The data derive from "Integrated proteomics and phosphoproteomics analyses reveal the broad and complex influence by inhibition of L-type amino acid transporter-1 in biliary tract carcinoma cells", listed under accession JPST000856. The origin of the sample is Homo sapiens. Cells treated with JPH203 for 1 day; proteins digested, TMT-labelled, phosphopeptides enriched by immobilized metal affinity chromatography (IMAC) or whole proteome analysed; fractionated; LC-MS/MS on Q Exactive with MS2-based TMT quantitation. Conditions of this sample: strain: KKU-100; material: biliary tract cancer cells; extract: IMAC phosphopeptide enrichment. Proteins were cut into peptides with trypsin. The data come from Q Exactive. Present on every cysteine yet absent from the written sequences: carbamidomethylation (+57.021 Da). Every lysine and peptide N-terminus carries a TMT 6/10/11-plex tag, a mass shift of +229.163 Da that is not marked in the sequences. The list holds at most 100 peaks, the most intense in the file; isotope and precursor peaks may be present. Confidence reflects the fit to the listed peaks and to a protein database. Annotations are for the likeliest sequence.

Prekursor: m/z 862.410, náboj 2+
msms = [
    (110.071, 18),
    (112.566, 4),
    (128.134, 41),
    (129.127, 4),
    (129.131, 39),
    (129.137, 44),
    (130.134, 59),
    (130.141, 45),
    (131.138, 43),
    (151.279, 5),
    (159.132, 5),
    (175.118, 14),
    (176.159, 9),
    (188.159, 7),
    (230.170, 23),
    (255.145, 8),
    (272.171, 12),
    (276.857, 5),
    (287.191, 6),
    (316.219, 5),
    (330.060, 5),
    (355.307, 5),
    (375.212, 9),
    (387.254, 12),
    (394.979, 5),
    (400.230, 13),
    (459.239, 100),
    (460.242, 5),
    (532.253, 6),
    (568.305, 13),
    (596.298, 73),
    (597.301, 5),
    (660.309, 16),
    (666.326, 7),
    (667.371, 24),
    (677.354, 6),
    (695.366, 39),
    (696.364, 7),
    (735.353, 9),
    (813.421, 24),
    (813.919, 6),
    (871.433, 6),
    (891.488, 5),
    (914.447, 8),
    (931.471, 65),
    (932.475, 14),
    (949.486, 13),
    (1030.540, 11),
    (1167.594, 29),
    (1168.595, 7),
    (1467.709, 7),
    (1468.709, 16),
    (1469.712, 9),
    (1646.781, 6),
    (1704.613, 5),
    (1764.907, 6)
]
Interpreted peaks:
b3: 459.239
b4: 596.298
y8-H3PO4: 931.471
reporter ion: 130.134
reporter ion: 130.141
reporter ion: 129.137
reporter ion: 131.138
reporter ion: 128.134
b5: 695.366
reporter ion: 129.131
y10-H3PO4: 1167.594
prec-H3PO4 2+: 813.421
a5: 667.371
whole tag: 230.170
imm. H: 110.071
y8-H3PO4 M+1: 932.475
y1: 175.118
a4: 568.305
y3: 400.230
y2: 272.171
y9-H3PO4: 1030.540
y6-H3PO4: 735.353
y2-NH3: 255.145
b5 M+1: 696.364
y10-H3PO4 M+1: 1168.595
y5: 666.326
prec-H3PO4 2+ M+1: 813.919
b1: 287.191
b5-H2O: 677.354
b7: 891.488
b4 M+1: 597.301
b3 M+1: 460.242
a2: 316.219
reporter ion: 129.127
Proposed peptide: GGDHVPVS[Phospho]HEQPR
P(correct): 99%
Also possible: none
Mods: phosphorylation on S8; Molecular formula: C67[13C]4H112N22[15N]O25P; Calculated monoisotopic mass: 1722.8042 Da; Observed mass: 1722.805 Da; Order not shown by the fragments: G2-D3, P6-V7, H9-E10